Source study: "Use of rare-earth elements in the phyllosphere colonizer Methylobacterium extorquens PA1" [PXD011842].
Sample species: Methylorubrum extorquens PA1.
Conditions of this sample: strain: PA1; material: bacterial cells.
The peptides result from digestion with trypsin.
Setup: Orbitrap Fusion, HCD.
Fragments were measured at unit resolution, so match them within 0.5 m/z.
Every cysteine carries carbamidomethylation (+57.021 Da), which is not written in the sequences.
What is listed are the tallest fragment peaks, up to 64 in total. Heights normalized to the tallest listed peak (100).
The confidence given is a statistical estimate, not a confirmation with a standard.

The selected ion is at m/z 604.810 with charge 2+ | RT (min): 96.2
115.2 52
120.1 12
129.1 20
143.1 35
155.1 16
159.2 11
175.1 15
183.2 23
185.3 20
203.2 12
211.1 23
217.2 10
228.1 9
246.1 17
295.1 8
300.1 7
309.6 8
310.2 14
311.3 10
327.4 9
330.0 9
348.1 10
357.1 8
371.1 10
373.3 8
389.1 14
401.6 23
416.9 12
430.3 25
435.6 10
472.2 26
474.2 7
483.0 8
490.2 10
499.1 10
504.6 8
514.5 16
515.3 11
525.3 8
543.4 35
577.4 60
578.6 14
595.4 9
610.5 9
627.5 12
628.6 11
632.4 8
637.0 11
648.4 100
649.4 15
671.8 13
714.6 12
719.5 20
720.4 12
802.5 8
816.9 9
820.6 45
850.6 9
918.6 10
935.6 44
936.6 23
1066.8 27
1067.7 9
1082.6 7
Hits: {"[Carbamyl]-VMDTAAFALAR": 0.90}
Modified residues: carbamylation on the N-terminus
Intensity explained: 56%
Bonds covered: 8 of 10
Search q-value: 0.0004
Taxon: Methylorubrum extorquens
Neutral mass: 1207.605 Da
Stretches of unproven order: A8-A10
Matched peaks:
a1: 115.2
immonium F: 120.1
b1: 143.1
y1: 175.1
y2 or a2: 246.1
b3-H2O: 371.1
b3: 389.1
y4: 430.3
b4-H2O: 472.2
b4: 490.2
b5-H2O: 543.4
y5: 577.4
b6: 632.4
y6: 648.4
y6 13C: 649.4
y7: 719.5
y8-H2O: 802.5
y8: 820.6
y9: 935.6
y9 13C: 936.6
y10: 1066.8
y10 13C: 1067.7